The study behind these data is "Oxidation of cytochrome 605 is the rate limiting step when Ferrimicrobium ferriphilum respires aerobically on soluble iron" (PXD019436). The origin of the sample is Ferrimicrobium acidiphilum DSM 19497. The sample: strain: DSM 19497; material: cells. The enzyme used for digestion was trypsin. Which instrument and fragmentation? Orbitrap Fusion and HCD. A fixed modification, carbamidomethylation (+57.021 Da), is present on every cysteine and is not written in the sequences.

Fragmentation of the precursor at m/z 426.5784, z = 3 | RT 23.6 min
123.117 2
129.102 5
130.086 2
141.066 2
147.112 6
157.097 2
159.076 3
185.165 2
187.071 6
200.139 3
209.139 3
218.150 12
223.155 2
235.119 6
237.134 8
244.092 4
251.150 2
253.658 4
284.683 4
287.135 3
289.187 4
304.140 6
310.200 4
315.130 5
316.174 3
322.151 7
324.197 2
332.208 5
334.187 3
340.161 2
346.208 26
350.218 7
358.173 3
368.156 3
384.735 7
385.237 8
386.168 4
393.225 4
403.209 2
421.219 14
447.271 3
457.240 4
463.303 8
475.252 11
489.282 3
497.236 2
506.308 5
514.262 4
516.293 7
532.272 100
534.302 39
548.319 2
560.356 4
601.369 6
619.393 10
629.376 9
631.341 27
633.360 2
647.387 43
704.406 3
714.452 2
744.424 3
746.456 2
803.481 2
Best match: SPHVLLVGEGAAK
Chance of being right: 0.99
Modified residues: none
Elemental formula: C57H96N16O17
Precursor mass error: -0.4 ppm
Share of listed intensity explained: 85%
Precursor neutral mass: 1276.713 Da
Residues whose order the peaks leave open: S1-H3
Peak labels:
129.102  y1-H2O
130.086  y1-NH3
147.112  y1
157.097  a2
159.076  internal-GE-CO
187.071  internal-GE
200.139  y2-H2O
209.139  internal-HV-CO
218.150  y2
235.119  internal-PH
237.134  internal-HV
244.092  internal-GEG
289.187  y3
304.140  b3-H2O
315.130  internal-GEGA
316.174  y7++
322.151  b3
324.197  b6++
334.187  internal-PHV
346.208  y4
350.218  internal-HVL
393.225  a4
403.209  b4-H2O
421.219  b4
447.271  internal-PHVL
457.240  y5-H2O
463.303  internal-HVLL
475.252  y5
506.308  a5
514.262  y6-H2O
516.293  b5-H2O
532.272  y6
534.302  b5
560.356  internal-PHVLL
619.393  a6
629.376  b6-H2O
631.341  y7
647.387  b6
744.424  y8
746.456  b7
803.481  b8